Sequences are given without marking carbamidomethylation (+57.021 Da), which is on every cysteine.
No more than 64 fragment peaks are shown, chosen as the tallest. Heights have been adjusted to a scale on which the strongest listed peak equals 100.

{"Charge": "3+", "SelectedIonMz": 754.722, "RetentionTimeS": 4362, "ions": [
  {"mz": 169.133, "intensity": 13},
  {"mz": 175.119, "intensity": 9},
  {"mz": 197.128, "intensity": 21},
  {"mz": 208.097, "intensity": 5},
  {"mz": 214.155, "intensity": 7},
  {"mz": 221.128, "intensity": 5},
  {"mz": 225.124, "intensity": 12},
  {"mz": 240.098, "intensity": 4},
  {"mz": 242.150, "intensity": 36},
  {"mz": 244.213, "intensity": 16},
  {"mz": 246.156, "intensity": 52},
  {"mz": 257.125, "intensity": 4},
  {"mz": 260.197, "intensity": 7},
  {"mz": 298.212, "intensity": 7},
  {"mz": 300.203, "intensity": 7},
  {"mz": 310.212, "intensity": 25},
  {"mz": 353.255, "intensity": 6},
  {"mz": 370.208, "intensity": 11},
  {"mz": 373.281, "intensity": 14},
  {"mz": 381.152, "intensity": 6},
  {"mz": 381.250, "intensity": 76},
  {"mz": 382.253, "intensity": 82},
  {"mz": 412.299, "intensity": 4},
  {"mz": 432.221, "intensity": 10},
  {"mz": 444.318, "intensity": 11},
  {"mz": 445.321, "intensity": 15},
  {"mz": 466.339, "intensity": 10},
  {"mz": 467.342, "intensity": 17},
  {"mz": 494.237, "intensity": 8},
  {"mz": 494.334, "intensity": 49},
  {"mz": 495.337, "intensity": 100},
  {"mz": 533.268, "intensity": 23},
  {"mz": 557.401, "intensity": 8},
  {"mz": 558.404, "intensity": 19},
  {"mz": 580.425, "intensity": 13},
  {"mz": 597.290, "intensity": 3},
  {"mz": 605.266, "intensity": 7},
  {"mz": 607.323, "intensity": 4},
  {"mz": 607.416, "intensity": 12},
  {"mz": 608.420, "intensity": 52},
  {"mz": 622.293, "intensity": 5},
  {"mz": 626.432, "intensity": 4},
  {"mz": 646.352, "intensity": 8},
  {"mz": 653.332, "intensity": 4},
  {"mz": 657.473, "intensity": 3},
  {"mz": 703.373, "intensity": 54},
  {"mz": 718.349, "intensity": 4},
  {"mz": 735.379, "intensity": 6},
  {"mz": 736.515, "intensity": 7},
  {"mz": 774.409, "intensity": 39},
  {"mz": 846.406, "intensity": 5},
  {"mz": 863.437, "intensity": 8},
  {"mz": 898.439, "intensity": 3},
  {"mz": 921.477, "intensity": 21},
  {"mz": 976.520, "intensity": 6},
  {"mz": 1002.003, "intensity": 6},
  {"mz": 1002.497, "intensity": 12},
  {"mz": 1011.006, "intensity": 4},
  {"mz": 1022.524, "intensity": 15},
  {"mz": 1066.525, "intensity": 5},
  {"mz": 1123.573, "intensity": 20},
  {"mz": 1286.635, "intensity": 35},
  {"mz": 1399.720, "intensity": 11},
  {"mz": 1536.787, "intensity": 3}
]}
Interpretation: IQQIDQHIYTTFAGLTADAR
Est. probability: 0.99
Molecular formula: C100H156N28O32
Monoisotopic mass: 2261.1440 Da
Bond coverage: 15 of 19
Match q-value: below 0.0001
Peak annotations: y7 at 703.37, y2 at 246.16, y8 at 774.41, b2 at 242.15, y12 at 1286.64, y5 at 533.27, y9 at 921.48, y11 at 1123.57, y10 at 1022.52, y18-17(2+) at 1002.50, b2-17 at 225.12, b3 at 370.21, y13 at 1399.72, y4 at 432.22, y1 at 175.12, y6 at 646.35, b7 at 863.44, internal IDQH at 494.24, a2 at 214.16, b8 at 976.52, y18-18(2+) at 1002.00, internal DQH at 381.15, y19-17(2+) at 1066.53, b7-17 at 846.41, y18(2+) at 1011.01, y14 at 1536.79

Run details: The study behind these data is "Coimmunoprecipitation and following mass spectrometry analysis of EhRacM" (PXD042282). This sample is of Entamoeba histolytica HM-1:IMSS origin. The study asks which proteins bind the Rho small GTPase EhRacM, a negative regulator of macropinocytosis in Entamoeba histolytica. HA-tagged EhRacM and an empty HA vector (mock) were expressed in trophozoites, crosslinked, and immunoprecipitated with anti-HA. Three independent co-IP pairs were analysed by shotgun proteomics. Experimental condition: strain: HM-1:IMSS; material: trophozoites; genotype: empty vector (pEhEx-HA mock); treatment: DSP crosslinking; medium: BIS medium; extract: anti-HA co-immunoprecipitation eluate. Digest: trypsin. Tandem mass spectra were obtained on Orbitrap Fusion Lumos.